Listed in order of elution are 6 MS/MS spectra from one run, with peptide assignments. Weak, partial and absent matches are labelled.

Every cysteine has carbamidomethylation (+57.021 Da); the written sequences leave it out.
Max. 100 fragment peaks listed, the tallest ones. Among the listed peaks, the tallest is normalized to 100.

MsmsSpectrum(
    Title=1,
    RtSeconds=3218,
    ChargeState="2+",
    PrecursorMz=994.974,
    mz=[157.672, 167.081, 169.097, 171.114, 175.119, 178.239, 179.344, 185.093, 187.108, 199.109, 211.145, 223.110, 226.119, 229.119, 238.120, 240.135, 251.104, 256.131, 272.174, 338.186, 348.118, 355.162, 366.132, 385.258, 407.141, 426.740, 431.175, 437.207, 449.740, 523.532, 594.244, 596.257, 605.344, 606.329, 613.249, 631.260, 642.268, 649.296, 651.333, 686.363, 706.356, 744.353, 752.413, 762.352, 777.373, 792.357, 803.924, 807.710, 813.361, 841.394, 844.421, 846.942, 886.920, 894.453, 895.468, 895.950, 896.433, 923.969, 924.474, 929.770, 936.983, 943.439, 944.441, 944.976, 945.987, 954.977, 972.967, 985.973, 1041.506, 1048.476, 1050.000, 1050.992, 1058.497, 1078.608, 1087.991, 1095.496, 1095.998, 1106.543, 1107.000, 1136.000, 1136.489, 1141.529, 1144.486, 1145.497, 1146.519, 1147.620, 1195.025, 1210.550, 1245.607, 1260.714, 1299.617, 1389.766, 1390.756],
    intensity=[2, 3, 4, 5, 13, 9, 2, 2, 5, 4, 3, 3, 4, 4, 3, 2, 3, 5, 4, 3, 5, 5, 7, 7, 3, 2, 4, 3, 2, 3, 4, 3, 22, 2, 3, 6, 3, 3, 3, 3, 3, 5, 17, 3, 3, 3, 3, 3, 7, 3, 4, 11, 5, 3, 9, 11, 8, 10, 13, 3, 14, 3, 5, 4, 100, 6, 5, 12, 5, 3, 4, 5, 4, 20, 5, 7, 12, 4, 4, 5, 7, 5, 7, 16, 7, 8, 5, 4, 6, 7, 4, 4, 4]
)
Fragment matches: 175.119 -> y1 +R, 338.186 -> y2 +Y, 605.344 -> y5 +PGL, 752.413 -> y6 +F, 1078.608 -> y9 +PTK, 1245.607 -> y10 +S[Phospho], 944.441 -> y16^2, 199.109 -> b2 +TP, 631.260 -> b6, 744.353 -> b7 +I, 1147.620 -> y10-H3PO4, 1260.714 -> y11-H3PO4, 1389.766 -> y12-H3PO4, 846.942 -> y15-H3PO4^2, 886.920 -> y15-H2O^2, 895.468 -> y16-H3PO4^2, 355.162 -> b4-H2O, 613.249 -> b6-H2O, 813.361 -> b8-H3PO4, 171.114 -> a2, 945.987 -> prec-H3PO4^2, 985.973 -> prec-H2O^2, 167.081 -> PS-H2O internal, 185.093 -> PS internal
Candidate: TPSSEEIS[Phospho]PTKFPGLYR, probability 99%
Mods: phosphorylation on S8
Elemental formula: C86H134N21O31P
Calculated monoisotopic mass: 1987.9292 Da
Protein's organism: Mus musculus

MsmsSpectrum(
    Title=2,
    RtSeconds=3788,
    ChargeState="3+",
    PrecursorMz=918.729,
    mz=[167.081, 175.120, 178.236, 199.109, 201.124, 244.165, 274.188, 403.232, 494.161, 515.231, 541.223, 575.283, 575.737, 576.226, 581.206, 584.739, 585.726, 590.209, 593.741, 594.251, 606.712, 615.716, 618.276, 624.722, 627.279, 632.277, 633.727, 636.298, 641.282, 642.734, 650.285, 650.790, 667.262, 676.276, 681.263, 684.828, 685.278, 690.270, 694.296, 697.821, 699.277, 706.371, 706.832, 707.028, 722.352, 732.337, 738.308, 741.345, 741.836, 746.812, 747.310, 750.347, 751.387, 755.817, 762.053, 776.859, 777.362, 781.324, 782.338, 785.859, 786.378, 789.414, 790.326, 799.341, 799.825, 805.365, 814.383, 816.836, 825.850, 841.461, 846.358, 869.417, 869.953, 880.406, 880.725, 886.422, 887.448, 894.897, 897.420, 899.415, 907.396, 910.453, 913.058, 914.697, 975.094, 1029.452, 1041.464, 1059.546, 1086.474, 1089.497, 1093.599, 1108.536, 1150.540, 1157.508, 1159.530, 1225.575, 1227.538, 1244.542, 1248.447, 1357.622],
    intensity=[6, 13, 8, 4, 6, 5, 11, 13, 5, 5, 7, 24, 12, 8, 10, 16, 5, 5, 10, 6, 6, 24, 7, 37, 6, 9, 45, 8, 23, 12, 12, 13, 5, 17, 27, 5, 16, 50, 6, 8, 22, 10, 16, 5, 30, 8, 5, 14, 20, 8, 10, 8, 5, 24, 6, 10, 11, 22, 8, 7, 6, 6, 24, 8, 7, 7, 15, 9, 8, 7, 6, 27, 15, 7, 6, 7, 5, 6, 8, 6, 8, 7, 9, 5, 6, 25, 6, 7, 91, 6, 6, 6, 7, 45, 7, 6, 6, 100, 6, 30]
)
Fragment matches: 175.120 -> y1 +R, 274.188 -> y2 +V, 403.232 -> y3 +E, 575.283 -> y5 +GD, 722.352 -> y6 +F, 869.417 -> y7 +F, 1029.452 -> y8 +C, 515.231 -> y8^2, 1086.474 -> y9 +G, 1157.508 -> y10 +A, 1244.542 -> y11 +S, 1357.622 -> y12 +L, 642.734 -> b12^2, 699.277 -> b13^2 +L, 755.817 -> b14^2 +L, 799.341 -> b15^2 +S, 694.296 -> b6-H3PO4, 781.324 -> b7-H3PO4, 590.209 -> b11-H2O^2, 593.741 -> b12-H3PO4^2, 633.727 -> b12-H2O^2, 650.285 -> b13-H3PO4^2, 690.270 -> b13-H2O^2, 706.832 -> b14-H3PO4^2, 746.812 -> b14-H2O^2, 747.310 -> b14-NH3^2, 750.347 -> b15-H3PO4^2, 790.326 -> b15-H2O^2, 785.859 -> b16-H3PO4^2, 825.850 -> b16-H2O^2, 814.383 -> b17-H3PO4^2, 1041.464 -> b20-H3PO4^2, 913.058 -> prec-NH3^3, 201.124 -> SL internal, 650.790 -> b13-H3PO4^2 M+1
Candidate: ES[Phospho]DRSHSGSSSSLLSAGCFFGDEVR, probability 20%; or ESDRS[Phospho]HSGSSSSLLSAGCFFGDEVR, probability 20%; or ESDRSHSGSS[Phospho]SSLLSAGCFFGDEVR, probability 15%; or ESDRSHSGS[Phospho]SSSLLSAGCFFGDEVR, probability 15%; or other, probability 30%

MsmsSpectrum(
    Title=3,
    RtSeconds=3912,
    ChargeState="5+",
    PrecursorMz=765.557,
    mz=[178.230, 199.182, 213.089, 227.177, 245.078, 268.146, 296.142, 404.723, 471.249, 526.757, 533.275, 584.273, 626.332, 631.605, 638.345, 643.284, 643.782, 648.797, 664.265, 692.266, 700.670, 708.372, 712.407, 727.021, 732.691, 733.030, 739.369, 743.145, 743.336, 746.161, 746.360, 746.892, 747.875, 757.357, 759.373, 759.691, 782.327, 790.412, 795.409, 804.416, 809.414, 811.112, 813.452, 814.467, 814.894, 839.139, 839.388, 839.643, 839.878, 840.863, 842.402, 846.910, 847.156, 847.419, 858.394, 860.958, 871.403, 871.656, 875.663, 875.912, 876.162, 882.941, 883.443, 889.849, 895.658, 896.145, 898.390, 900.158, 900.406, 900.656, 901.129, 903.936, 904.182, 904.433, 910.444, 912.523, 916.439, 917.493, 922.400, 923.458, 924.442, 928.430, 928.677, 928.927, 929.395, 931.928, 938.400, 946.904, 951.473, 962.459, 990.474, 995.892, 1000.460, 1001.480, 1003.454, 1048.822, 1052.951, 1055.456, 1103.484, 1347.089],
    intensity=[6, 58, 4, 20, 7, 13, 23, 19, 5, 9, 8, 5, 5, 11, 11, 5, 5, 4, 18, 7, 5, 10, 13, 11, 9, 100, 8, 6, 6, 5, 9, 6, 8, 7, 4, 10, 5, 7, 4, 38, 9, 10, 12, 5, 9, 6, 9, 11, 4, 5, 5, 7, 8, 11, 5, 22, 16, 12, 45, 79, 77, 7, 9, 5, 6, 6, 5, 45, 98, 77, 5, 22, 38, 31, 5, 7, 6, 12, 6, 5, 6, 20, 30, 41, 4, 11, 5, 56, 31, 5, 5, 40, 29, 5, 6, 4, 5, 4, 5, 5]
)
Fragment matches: 533.275 -> y4, 404.723 -> y6^2 +FK, 923.458 -> y7 +D, 526.757 -> y8^2 +E, 584.273 -> y9^2 +D, 648.797 -> y10^2 +E, 889.849 -> y14^2, 995.892 -> y16^2 +PD, 664.265 -> y16^3, 227.177 -> b2 +IL, 471.249 -> b4 +DE, 860.958 -> b14^2, 917.493 -> b15^2 +L, 790.412 -> y6-H2O, 840.863 -> y14-H3PO4^2, 898.390 -> y15-H3PO4^2, 946.904 -> y16-H3PO4^2, 1003.454 -> y17-H3PO4^2, 199.182 -> a2
Candidate: ILDEIEEHSIKIYHLPDAES[Phospho]DEDEDFKEQTR, probability 90%
Mods: phosphorylation on S20
Elemental formula: C162H248N41O64P
Calculated monoisotopic mass: 3822.7149 Da
Protein's organism: Mus musculus

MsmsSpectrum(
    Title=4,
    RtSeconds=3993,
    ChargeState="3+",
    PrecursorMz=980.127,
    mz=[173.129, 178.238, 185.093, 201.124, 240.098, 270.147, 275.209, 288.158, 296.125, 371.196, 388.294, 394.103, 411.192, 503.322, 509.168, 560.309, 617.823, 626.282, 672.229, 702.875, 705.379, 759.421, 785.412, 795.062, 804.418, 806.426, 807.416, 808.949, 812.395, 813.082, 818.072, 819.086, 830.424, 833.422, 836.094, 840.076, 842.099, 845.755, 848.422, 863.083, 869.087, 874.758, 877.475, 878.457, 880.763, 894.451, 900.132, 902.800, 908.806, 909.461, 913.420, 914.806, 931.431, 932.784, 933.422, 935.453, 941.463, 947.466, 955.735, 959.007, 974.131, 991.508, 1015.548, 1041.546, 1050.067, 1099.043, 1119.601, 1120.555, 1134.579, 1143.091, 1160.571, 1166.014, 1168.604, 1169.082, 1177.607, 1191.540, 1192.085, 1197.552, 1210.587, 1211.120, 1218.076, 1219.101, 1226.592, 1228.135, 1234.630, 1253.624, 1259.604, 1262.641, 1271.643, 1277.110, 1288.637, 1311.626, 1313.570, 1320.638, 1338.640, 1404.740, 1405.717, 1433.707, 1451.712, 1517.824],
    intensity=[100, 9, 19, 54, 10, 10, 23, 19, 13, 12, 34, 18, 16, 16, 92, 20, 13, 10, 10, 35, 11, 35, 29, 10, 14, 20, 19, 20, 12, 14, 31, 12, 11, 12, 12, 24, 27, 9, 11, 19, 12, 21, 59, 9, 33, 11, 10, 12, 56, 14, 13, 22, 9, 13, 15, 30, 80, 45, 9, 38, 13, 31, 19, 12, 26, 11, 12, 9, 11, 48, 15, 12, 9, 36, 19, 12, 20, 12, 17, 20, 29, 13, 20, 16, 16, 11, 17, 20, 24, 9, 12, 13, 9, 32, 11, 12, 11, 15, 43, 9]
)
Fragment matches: 275.209 -> y2 +KK, 388.294 -> y3 +I, 503.322 -> y4 +D, 705.379 -> y6 +SD, 806.426 -> y7 +T, 877.475 -> y8 +A, 991.508 -> y9 +N, 1119.601 -> y10 +K, 560.309 -> y10^2, 1234.630 -> y11 +D, 617.823 -> y11^2, 1404.740 -> y13 +GL, 702.875 -> y13^2, 1517.824 -> y14 +L, 759.421 -> y14^2, 808.949 -> y15^2 +V, 959.007 -> y17^2 +YH, 1015.548 -> y18^2 +L, 1099.043 -> y19^2 +S[Phospho], 1192.085 -> y21^2 +GE, 913.420 -> y24^3 +STS[Phospho], 201.124 -> b2 +SL, 288.158 -> b3 +S, 1050.067 -> y19-H3PO4^2, 1143.091 -> y21-H3PO4^2, 1226.592 -> y22-H3PO4^2, 1277.110 -> y23-H3PO4^2, 1320.638 -> y24-H3PO4^2, 270.147 -> b3-H2O, 371.196 -> b4-H2O, 173.129 -> a2, 947.466 -> prec-H3PO4^3, 974.131 -> prec-H2O^3
Candidate: SLSTS[Phospho]GES[Phospho]LYHVLGLDKNATSDDIKK, probability 90%; or SLST[Phospho]SGES[Phospho]LYHVLGLDKNATSDDIKK, probability 5%
Mods: phosphorylation on S5 and phosphorylation on S8
Elemental formula: C119H198N32O50P2
Calculated monoisotopic mass: 2937.3410 Da
Protein's organism: Mus musculus

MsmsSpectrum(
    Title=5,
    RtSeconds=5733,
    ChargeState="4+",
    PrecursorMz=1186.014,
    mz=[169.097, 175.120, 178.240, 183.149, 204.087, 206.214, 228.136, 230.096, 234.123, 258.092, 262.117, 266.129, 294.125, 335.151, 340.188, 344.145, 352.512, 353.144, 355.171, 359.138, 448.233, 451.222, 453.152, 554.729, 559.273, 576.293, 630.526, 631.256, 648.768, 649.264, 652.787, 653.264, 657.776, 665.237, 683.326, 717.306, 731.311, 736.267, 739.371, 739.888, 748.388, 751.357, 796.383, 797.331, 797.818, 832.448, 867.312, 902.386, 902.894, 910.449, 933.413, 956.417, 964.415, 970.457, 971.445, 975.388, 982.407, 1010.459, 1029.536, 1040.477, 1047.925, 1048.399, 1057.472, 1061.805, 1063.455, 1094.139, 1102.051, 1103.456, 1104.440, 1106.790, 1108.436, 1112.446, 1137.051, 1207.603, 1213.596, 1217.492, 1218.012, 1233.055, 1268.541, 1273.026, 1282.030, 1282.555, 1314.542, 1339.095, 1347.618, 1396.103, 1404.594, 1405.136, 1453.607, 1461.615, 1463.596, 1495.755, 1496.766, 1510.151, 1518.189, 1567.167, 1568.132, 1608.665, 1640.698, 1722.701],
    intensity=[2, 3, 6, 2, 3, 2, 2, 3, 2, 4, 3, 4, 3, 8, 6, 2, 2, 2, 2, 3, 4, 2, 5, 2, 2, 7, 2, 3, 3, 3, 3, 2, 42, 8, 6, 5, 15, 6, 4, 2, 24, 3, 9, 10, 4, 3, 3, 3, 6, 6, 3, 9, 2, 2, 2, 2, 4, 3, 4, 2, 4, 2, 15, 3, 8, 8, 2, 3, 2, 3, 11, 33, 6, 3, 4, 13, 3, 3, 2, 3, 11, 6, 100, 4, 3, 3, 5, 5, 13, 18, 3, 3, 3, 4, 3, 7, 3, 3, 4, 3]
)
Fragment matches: 175.120 -> y1 +R, 335.151 -> y2 +C, 448.233 -> y3 +I, 576.293 -> y4 +Q, 796.383 -> y6 +GY, 956.417 -> y7 +C, 1057.472 -> y8 +T, 1217.492 -> y9 +C, 1314.542 -> y10 +P, 657.776 -> y10^2, 1461.615 -> y11 +F, 731.311 -> y11^2, 1608.665 -> y12 +F, 1722.701 -> y13 +N, 453.152 -> b3 +[Acetyl]-SRS[Phospho], 665.237 -> b5 +PD, 736.267 -> b6 +A, 1108.436 -> b9 +KED, 554.729 -> b9^2, 652.787 -> b11^2 +PV, 717.306 -> b12^2 +E, 797.331 -> b13^2 +C, 902.386 -> b15^2 +PL, 982.407 -> b16^2 +C, 1047.925 -> b17^2 +M, 1112.446 -> b18^2 +E, 1282.030 -> b21^2 +PLE, 1396.103 -> b23^2 +ID, 1453.607 -> b24^2 +D, 1510.151 -> b25^2 +I, 1567.167 -> b26^2 +N, 1640.698 -> b27^2 +F, 1094.139 -> b27^3, 559.273 -> y4-NH3, 648.768 -> y10-H2O^2, 649.264 -> y10-NH3^2, 355.171 -> b3-H3PO4, 975.388 -> b8-H2O, 1010.459 -> b9-H3PO4, 933.413 -> b16-H3PO4^2, 1063.455 -> b18-H3PO4^2, 1103.456 -> b18-H2O^2, 1233.055 -> b21-H3PO4^2, 1273.026 -> b21-H2O^2, 1518.189 -> b26-H3PO4^2, 228.136 -> IN internal, 230.096 -> CP-CO internal, 234.123 -> NF-CO internal, 258.092 -> CP internal, 262.117 -> NF internal, 340.188 -> EPL internal, 344.145 -> IDD internal, 359.138 -> PCT internal, 631.256 -> PLCME internal, 683.326 -> PLEIDD internal, 902.894 -> b15^2 M+1
Candidate: [Acetyl]-SRS[Phospho]PDAKEDPVECPLCMEPLEIDDINFFPCTCGYQICR, probability 95%; or [Acetyl]-S[Phospho]RSPDAKEDPVECPLCMEPLEIDDINFFPCTCGYQICR, probability 5%
Mods: acetylation on the N-terminus and phosphorylation on S3
Elemental formula: C197H303N52O70PS6
Calculated monoisotopic mass: 4739.9810 Da
Protein's organism: Mus musculus

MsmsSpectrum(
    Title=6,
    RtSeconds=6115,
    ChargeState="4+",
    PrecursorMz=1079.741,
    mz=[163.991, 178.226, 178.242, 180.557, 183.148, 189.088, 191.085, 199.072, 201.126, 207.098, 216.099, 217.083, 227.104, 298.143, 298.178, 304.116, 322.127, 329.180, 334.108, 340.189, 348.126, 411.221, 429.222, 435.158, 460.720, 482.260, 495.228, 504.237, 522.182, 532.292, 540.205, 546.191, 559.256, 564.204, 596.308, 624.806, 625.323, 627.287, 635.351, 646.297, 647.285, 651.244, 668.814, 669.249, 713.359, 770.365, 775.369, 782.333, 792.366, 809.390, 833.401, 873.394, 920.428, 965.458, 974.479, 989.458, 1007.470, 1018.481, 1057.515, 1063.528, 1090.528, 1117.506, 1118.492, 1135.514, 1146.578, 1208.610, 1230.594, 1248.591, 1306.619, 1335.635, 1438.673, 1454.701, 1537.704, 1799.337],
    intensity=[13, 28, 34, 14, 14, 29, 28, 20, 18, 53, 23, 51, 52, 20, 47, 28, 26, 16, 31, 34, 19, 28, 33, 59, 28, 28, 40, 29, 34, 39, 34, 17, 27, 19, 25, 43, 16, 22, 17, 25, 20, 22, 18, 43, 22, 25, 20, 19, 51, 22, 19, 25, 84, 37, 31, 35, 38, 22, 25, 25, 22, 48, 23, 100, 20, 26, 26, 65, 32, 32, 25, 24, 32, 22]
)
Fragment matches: 207.098 -> y2 +TS, 322.127 -> y3 +D, 540.205 -> y5 +SM, 669.249 -> y6 +E, 782.333 -> y7 +L, 298.178 -> b3 +SPL, 429.222 -> b4 +M, 792.366 -> b7 +SEF, 920.428 -> b8 +Q, 1007.470 -> b9 +S, 1135.514 -> b10 +Q, 1248.591 -> b11 +I, 1335.635 -> b12 +S, 189.088 -> y2-H2O, 304.116 -> y3-H2O, 435.158 -> y4-H2O, 522.182 -> y5-H2O, 651.244 -> y6-H2O, 627.287 -> b6-H2O, 989.458 -> b9-H2O, 1117.506 -> b10-H2O, 1118.492 -> b10-NH3, 1230.594 -> b11-H2O, 199.072 -> SE-H2O internal, 201.126 -> IS internal, 216.099 -> QS internal, 217.083 -> SE internal, 227.104 -> PE internal, 334.108 -> SMD internal, 340.189 -> PEL internal, 348.126 -> MSE internal
Candidate: SPLMSEFQSQISSNPELAAIFES[Phospho]IQKDSSSTNLESMDTS, probability 20%; or SPLMSEFQSQISSNPELAAIFESIQKDSSS[Phospho]TNLESMDTS, probability 15%; or SPLMSEFQSQISSNPELAAIFESIQKDSS[Phospho]STNLESMDTS, probability 15%; or SPLMSEFQSQISSNPELAAIFESIQKDS[Phospho]SSTNLESMDTS, probability 15%; or other, probability 35%

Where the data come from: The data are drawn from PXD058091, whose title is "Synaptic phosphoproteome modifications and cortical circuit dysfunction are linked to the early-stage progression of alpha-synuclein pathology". The sample was taken from Mus musculus. Experimental condition: strain: C57; material: sensorimotor cortex homogenate; treatment: alpha-synuclein preformed fibrils; time: 3 months post-injection; extract: phosphopeptide enrichment (PolyMAC). Digestion protease: trypsin. Instrument and fragmentation method: Orbitrap Fusion Lumos, HCD.